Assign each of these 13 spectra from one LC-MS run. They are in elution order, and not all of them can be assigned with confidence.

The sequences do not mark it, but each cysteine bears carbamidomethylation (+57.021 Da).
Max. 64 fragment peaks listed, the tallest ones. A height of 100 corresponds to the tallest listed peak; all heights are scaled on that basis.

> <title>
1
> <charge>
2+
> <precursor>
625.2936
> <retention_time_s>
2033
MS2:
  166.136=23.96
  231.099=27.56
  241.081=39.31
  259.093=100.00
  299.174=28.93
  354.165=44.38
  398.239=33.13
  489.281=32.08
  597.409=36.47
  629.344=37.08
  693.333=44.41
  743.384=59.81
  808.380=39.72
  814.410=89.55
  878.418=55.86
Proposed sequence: EELANGM(ox)SVQR (very likely, 90%)
Modifications: oxidation on M7
Monoisotopic mass: 1248.5769 Da
Mass error: -3.4 ppm
Bonds covered: 4 of 10
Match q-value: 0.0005
Species: Pseudomonas aeruginosa
Observed mass: 1248.573 Da
Annotated peaks: 231.099: a2, 241.081: b2-18, 259.093: b2, 299.174: internal LAN, 354.165: b3-18, 489.281: y4, 693.333: y6, 743.384: y7-64, 878.418: y8

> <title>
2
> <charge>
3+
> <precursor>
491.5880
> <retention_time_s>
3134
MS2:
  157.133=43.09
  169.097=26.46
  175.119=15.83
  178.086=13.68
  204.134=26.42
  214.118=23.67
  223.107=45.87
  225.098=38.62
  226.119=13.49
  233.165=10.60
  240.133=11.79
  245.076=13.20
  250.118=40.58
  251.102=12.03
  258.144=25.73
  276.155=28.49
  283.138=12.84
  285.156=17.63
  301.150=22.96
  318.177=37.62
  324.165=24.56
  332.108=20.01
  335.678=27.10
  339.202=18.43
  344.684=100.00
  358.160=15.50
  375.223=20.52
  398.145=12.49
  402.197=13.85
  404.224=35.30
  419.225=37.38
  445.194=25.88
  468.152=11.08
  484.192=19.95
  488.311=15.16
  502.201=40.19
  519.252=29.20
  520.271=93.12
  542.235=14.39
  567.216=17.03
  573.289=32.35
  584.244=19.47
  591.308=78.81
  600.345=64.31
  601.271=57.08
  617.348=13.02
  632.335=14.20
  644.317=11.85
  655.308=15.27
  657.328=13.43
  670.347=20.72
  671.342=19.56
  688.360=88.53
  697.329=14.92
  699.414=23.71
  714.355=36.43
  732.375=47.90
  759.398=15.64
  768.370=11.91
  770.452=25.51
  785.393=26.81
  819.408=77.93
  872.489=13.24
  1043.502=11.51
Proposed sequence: NYSHVLAPATTNGK (near certain, 99%)
Modifications: none
Monoisotopic mass: 1471.7419 Da
Mass error: +0.2 ppm
Bonds covered: 9 of 13
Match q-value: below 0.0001
Species: Pseudomonas aeruginosa
Observed mass: 1471.742 Da
Annotated peaks: 169.097: internal AP, 204.134: y2, 223.107: internal YS-28, 225.098: internal SH, 240.133: internal APA, 250.118: a2, 251.102: internal YS, 301.150: y3-17, 318.177: y3, 324.165: internal SHV, 335.678: y7-18^2, 344.684: y7^2, 402.197: y4-17, 419.225: y4, 484.192: b4-18, 502.201: b4, 519.252: b10-17^2, 520.271: y5, 584.244: b5-17, 591.308: y6, 601.271: b5, 655.308: b13-17^2, 670.347: y7-18, 688.360: y7, 697.329: b6-17, 714.355: b6, 759.398: y8, 768.370: b7-17, 785.393: b7, 872.489: y9

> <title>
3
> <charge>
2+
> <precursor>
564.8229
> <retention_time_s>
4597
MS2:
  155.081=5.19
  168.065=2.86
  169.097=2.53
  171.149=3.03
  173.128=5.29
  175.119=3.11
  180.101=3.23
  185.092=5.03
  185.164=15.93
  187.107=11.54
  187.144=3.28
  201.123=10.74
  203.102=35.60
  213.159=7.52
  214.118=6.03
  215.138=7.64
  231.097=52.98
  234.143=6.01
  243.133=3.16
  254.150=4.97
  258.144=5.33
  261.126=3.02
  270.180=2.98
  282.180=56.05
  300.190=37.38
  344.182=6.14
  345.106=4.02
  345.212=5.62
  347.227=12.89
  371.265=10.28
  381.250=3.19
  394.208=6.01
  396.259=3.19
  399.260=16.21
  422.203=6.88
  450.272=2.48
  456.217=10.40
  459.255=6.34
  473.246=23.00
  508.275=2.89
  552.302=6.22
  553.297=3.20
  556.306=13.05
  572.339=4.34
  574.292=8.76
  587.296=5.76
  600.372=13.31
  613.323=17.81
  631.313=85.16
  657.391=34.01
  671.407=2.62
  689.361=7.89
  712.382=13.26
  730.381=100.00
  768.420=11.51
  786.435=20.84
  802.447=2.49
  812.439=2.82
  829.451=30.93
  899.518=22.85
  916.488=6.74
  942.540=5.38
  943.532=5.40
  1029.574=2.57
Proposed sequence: VSLVVGTPGGSR (near certain, 99%)
Modifications: none
Monoisotopic mass: 1127.6299 Da
Mass error: +1.2 ppm
Bonds covered: 8 of 11
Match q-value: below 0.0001
Species: Pseudomonas aeruginosa
Observed mass: 1127.631 Da
Annotated peaks: 155.081: internal PG, 169.097: b2-18, 173.128: internal SL-28, 175.119: y1, 185.164: internal LV-28, 187.107: b2, 201.123: internal SL, 213.159: internal LV, 258.144: internal VGT, 282.180: b3-18, 300.190: b3, 371.265: a4, 381.250: b4-18, 399.260: b4, 456.217: y5-17, 473.246: y5, 556.306: p-17^2, 574.292: y6, 631.313: y7, 730.381: y8, 829.451: y9, 942.540: y10, 1029.574: y11
Further peaks fit a co-eluting peptide: TEIEGPGVLSK (2+), giving 231.097: b2, 234.143: y2, 344.182: b3, 347.227: y3, 600.372: y6, 657.391: y7, 786.435: y8, 899.518: y9

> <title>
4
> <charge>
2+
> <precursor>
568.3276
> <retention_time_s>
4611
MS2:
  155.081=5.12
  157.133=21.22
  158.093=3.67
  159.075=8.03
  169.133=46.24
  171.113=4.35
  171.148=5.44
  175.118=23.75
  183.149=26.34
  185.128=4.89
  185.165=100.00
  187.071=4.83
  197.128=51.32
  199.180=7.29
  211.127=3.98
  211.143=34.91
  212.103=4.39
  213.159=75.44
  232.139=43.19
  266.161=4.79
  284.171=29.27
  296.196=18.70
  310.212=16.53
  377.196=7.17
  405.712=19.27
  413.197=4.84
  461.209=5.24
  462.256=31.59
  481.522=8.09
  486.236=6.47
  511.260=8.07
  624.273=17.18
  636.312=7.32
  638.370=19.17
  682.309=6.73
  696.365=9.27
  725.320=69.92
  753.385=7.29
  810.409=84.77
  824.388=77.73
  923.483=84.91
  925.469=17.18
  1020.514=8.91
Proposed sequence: VLIGGPLSDHK (near certain, 99%)
Modifications: none
Monoisotopic mass: 1134.6397 Da
Mass error: +0.8 ppm
Bonds covered: 6 of 10
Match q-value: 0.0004
Species: Pseudomonas aeruginosa
Observed mass: 1134.641 Da
Annotated peaks: 155.081: internal GP, 171.113: internal IG, 185.165: a2, 212.103: internal GGP, 213.159: b2, 266.161: y2-18, 284.171: y2, 377.196: y7^2, 405.712: y8^2, 462.256: y9^2, 486.236: y4, 696.365: y6, 753.385: y7, 810.409: y8, 923.483: y9
Further peaks fit a co-eluting peptide: LPVVTYNDGR (2+), giving 175.118: y1, 211.143: b2, 232.139: y2, 310.212: b3, 461.209: y4, 624.273: y5, 725.320: y6, 824.388: y7, 1020.514: y9

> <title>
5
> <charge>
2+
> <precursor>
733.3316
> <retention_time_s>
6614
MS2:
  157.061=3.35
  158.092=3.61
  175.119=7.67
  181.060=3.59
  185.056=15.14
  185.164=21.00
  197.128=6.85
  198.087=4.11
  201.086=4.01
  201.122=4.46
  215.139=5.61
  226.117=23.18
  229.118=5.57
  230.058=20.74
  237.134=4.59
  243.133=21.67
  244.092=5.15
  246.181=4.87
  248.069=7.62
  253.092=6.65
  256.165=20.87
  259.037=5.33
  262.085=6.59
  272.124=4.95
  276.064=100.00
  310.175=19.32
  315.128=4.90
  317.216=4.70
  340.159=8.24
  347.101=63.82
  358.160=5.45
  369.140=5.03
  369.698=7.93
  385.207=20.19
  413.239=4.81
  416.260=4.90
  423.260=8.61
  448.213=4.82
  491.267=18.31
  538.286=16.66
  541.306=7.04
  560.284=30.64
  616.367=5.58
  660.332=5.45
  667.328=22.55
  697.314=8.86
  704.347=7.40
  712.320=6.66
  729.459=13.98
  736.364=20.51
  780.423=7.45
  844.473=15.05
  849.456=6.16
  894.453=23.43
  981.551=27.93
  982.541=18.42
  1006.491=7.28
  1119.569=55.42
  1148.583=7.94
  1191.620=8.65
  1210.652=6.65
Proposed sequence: CDAPQNLEDLYK (near certain, 99%)
Modifications: only the fixed ones
Monoisotopic mass: 1464.6555 Da
Mass error: -4.7 ppm
Bonds covered: 7 of 11
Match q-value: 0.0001
Species: Pseudomonas aeruginosa
Observed mass: 1464.649 Da
Annotated peaks: 201.122: internal DL-28, 215.139: internal LE-28, 226.117: internal PQ, 229.118: internal DL, 243.133: internal LE, 248.069: a2, 276.064: b2, 310.175: y2, 340.159: internal PQN, 347.101: b3, 358.160: internal LED, 423.260: y3, 538.286: y4, 560.284: y9^2, 667.328: y5, 697.314: internal PQNLED, 894.453: y7, 1119.569: y9
Further peaks fit a co-eluting peptide: AAIEVHDIGLEAVK (2+), giving 246.181: y2, 256.165: b3, 317.216: y3, 385.207: b4, 616.367: y6, 736.364: b7, 844.473: y8

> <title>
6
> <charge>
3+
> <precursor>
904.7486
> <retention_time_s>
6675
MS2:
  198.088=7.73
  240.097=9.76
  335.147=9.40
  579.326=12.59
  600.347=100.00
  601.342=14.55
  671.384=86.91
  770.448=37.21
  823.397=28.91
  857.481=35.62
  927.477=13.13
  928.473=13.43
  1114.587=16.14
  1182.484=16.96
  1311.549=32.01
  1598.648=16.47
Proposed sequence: HGLSALDEDDEESAEEQSVAPLGSAR (very likely, 90%)
Modifications: none
Monoisotopic mass: 2711.2158 Da
Mass error: +3.0 ppm
Bonds covered: 8 of 25
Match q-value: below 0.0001
Species: Pseudomonas aeruginosa
Observed mass: 2711.224 Da
Annotated peaks: 579.326: b6, 600.347: y6, 671.384: y7, 770.448: y8, 823.397: b8, 857.481: y9, 1114.587: y11, 1182.484: b11, 1598.648: b15

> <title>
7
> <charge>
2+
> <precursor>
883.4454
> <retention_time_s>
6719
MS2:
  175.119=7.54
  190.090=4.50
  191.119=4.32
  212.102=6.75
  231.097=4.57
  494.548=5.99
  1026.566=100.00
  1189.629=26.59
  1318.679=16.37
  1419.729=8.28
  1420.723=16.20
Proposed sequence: AFQTEYPNGQASALIR (very likely, 90%)
Modifications: none
Monoisotopic mass: 1764.8795 Da
Mass error: -1.8 ppm
Bonds covered: 5 of 15
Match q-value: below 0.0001
Species: Pseudomonas aeruginosa
Observed mass: 1764.876 Da
Annotated peaks: 175.119: y1, 191.119: a2, 212.102: internal PN, 231.097: internal TE, 1026.566: y10, 1189.629: y11, 1318.679: y12, 1419.729: y13

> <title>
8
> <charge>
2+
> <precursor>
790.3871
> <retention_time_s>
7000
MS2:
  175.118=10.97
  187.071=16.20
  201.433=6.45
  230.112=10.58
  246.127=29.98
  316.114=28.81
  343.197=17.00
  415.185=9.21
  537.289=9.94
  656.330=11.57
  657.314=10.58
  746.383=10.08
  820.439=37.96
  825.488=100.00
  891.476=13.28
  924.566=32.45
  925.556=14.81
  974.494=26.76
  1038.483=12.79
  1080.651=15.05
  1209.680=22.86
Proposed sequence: ADELIDISSGAVSM(ox)R (very likely, 90%); else CLPMWAPSVPHQR with an M+1 precursor (long shot, 10%)
More than one sequence is compatible with the scan.
Modifications: oxidation on M14
Monoisotopic mass: 1578.7559 Da
Mass error: +2.3 ppm
Bonds covered: 5 of 14
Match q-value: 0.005
Species: Pseudomonas aeruginosa
Observed mass: 1578.760 Da
Annotated peaks, taking the likeliest candidate: 175.118: y1, 187.071: b2, 316.114: b3, 657.314: b6, 746.383: y8-64, 974.494: y10-64, 1038.483: y10

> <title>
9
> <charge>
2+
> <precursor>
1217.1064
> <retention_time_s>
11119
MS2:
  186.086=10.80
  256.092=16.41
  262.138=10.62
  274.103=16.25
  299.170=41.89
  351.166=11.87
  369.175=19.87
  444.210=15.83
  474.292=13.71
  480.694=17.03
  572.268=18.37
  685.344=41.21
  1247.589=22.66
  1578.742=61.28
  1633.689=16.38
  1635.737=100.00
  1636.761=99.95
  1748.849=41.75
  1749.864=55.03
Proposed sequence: DASLGQILGPSFAQEQMADVIDK (very likely, 90%)
Modifications: none
Monoisotopic mass: 2432.1893 Da
Mass error: +3.7 ppm
Bonds covered: 8 of 22
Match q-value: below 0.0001
Species: Pseudomonas aeruginosa
Observed mass: 2432.198 Da
Annotated peaks: 186.086: internal GQ, 256.092: b3-18, 262.138: y2, 274.103: b3, 299.170: internal LGQ, 369.175: b4-18, 444.210: b5, 474.292: y4, 572.268: b6, 685.344: b7, 1247.589: y11, 1578.742: y14, 1748.849: y16, 1749.864: y16 M+1

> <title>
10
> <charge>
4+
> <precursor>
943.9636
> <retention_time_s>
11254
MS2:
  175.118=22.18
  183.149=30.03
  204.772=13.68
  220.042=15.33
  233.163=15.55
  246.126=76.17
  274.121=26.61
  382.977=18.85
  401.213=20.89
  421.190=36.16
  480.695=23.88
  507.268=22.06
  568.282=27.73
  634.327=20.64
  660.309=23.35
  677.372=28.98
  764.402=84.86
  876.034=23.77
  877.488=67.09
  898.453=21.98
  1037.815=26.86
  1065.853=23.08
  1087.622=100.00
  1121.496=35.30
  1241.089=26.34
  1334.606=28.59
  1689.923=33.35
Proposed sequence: VLHSFQEGPGTLITIDDEEESMEQPIISGIAFNR (toss-up, 60%)
Observed mass: 3771.825 Da
Annotated peaks: 175.118: y1, 507.268: y4, 568.282: b11-18^2, 677.372: y6, 764.402: y7, 877.488: y8, 898.453: b8, 1087.622: y10, 1334.606: b24-18^2

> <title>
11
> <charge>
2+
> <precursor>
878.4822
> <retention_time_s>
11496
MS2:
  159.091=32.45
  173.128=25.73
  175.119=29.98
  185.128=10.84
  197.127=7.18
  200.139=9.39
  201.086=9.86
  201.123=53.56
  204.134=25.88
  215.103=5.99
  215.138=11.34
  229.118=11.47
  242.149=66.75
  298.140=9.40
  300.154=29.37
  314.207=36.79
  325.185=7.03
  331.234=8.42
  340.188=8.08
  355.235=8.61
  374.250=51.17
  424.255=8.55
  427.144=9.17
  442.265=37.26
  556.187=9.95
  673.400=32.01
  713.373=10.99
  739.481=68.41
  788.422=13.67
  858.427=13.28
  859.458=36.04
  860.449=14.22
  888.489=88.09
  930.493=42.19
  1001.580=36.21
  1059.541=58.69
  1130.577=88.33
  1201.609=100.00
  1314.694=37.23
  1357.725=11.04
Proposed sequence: SLLQLAAEAADLADKAR (near certain, 99%)
Modifications: none
Monoisotopic mass: 1754.9527 Da
Mass error: -1.6 ppm
Bonds covered: 12 of 16
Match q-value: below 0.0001
Species: Pseudomonas aeruginosa
Observed mass: 1754.950 Da
Annotated peaks: 173.128: a2, 175.119: y1, 185.128: internal LA, 200.139: internal KA, 201.086: internal AE, 201.123: b2, 229.118: internal DL, 242.149: internal LQ, 300.154: internal ADL, 314.207: b3, 355.235: internal LLQ, 374.250: y3, 424.255: b4-18, 442.265: b4, 673.400: y6, 713.373: y14-17^2, 788.422: y7, 859.458: y8, 930.493: y9, 1059.541: y10, 1130.577: y11, 1201.609: y12, 1314.694: y13

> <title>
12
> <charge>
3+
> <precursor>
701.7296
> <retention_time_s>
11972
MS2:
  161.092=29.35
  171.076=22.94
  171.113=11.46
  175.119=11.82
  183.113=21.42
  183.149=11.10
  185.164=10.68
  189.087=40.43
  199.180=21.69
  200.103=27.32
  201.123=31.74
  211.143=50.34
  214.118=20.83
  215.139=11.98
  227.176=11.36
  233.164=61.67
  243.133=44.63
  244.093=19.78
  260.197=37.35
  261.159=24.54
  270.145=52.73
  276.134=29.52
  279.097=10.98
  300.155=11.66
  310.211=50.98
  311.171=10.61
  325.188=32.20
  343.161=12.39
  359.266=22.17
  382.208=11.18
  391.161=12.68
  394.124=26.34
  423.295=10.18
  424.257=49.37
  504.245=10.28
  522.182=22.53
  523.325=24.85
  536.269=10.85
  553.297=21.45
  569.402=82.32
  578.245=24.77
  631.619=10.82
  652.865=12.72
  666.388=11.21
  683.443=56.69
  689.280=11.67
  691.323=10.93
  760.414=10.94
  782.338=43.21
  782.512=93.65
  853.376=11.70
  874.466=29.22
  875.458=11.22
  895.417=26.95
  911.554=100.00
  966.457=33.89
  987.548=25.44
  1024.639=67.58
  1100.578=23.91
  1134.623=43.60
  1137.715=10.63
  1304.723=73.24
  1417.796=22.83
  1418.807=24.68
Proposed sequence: LFQDYDLALLEVNPLVIK (near certain, 99%)
Modifications: none
Monoisotopic mass: 2102.1663 Da
Mass error: +0.3 ppm
Bonds covered: 12 of 17
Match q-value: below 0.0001
Species: Pseudomonas aeruginosa
Observed mass: 2102.167 Da
Annotated peaks: 233.164: a2, 260.197: y2, 261.159: b2, 300.155: internal DLA, 310.211: internal PLV, 311.171: internal VNP, 325.188: internal NPL, 343.161: internal EVN, 359.266: y3, 391.161: internal FQD, 394.124: internal DYD, 423.295: internal PLVI, 424.257: internal VNPL, 504.245: b4, 522.182: internal QDYD, 569.402: y5, 683.443: y6, 782.338: b6, 782.512: y7, 895.417: b7, 911.554: y8, 966.457: b8, 1024.639: y9, 1137.715: y10
Further peaks fit a co-eluting peptide: TSVAQSLIGLFLNDQELKK (3+), giving 189.087: b2, 760.414: y6, 874.466: y7, 987.548: y8, 1304.723: y11, 1417.796: y12

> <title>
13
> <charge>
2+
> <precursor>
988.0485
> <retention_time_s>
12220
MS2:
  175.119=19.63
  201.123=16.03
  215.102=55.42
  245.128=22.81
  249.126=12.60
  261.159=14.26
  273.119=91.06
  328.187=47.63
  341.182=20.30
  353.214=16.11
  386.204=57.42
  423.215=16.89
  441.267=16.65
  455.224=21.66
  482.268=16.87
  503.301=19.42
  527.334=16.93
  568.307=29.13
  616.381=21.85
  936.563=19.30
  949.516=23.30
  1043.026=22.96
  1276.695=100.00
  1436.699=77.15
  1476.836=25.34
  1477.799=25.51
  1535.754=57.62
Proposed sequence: TGNLLSLPDTFTVIGWLK (toss-up, 45%); else TGNLLSLPDTFTVIGWIK (toss-up, 45%)
I/L variants: identical fragment masses.
Observed mass: 1974.082 Da
Annotated peaks, taking the likeliest candidate: 201.123: internal LS, 245.128: a3, 249.126: internal TF, 273.119: b3, 386.204: b4, 482.268: b5-17, 503.301: y4, 568.307: b6-18, 616.381: y5, 1276.695: y11, 1476.836: y13

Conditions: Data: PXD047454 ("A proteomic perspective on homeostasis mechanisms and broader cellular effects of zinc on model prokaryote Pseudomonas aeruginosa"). The material is from Pseudomonas aeruginosa PAO1. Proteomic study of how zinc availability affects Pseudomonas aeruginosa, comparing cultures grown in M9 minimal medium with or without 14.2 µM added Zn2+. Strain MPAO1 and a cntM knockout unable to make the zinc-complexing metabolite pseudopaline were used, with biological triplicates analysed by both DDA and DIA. Sample conditions: material: cells; medium: M9 minimal medium; time: 16 h (mid-log phase). The sample was digested using trypsin. The instrument used was Q Exactive.